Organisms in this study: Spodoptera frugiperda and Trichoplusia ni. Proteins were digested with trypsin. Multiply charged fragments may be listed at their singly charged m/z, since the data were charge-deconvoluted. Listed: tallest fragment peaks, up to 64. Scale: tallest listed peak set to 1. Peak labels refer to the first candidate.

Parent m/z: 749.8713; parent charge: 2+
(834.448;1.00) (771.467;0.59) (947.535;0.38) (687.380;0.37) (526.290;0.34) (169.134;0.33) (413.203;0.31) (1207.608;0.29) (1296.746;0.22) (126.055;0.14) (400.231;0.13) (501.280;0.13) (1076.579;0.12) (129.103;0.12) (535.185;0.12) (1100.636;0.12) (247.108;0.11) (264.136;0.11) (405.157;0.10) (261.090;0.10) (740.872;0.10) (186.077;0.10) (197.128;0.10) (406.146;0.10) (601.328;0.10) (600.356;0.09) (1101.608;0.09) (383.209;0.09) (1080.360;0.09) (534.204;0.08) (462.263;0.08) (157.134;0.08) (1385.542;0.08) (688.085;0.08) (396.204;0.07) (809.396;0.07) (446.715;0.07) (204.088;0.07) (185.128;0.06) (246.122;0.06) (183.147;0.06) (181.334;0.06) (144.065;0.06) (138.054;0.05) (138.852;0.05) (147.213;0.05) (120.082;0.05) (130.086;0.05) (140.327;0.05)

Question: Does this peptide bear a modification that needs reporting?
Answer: No, there is none to report.

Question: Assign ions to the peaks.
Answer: [(400.231, "y4"), (501.280, "y5 +T"), (600.356, "y6 +V"), (687.380, "y7 +S"), (834.448, "y8 +F"), (947.535, "y9 +I"), (1076.579, "y10 +E"), (1207.608, "y11 +M"), (383.209, "y4-NH3"), (405.157, "b3-H2O"), (406.146, "b3-NH3"), (534.204, "b4-H2O"), (535.185, "b4-NH3"), (264.136, "a2"), (740.872, "p-H2O++"), (261.090, "ME internal"), (120.082, "Imm-F")]

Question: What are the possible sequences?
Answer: QYMEIFSVTPAGR
How sure: 99%